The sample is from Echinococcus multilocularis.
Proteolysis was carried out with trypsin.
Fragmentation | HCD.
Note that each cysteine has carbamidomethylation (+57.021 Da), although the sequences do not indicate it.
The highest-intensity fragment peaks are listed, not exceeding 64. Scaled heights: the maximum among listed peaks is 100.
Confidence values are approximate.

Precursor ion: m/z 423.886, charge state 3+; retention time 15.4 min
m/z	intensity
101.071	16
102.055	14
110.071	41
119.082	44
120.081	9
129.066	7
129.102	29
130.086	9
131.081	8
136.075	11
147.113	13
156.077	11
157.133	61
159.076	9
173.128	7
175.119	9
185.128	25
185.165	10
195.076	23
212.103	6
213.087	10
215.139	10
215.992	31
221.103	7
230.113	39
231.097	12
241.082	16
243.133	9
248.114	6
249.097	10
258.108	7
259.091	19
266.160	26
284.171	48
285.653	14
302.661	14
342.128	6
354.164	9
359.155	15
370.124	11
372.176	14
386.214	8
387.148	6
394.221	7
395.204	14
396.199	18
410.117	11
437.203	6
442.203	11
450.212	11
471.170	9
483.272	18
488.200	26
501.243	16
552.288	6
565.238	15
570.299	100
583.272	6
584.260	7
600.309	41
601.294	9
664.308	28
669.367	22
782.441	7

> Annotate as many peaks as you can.
147.113 is y1 +K, 284.171 is y2 +H, 483.272 is y4 +AQ, 570.299 is y5 +S, 285.653 is y5^2+, 669.367 is y6 +V, 230.113 is b2 +TQ, 359.155 is b3 +E, 488.200 is b4 +E, 129.102 is y1-18, 130.086 is y1-17, 266.160 is y2-18, 394.221 is y3-18, 395.204 is y3-17, 552.288 is y5-18, 212.103 is b2-18, 213.087 is b2-17, 342.128 is b3-17, 471.170 is b4-17, 583.272 is b5-18, 584.260 is b5-17, 354.164 is internal EEL-18, 372.176 is internal EEL, 387.148 is internal QEE, 101.071 is Imm-Q, 102.055 is Imm-E, 110.071 is Imm-H

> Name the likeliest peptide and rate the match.
TQEELVSAQHK [99%]

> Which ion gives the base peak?
m/z 570.299 is y5: the last 5 residues (SAQHK), charge 1+.

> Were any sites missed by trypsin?
The peptide contains none.

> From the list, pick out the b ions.
b2, b3 and b4.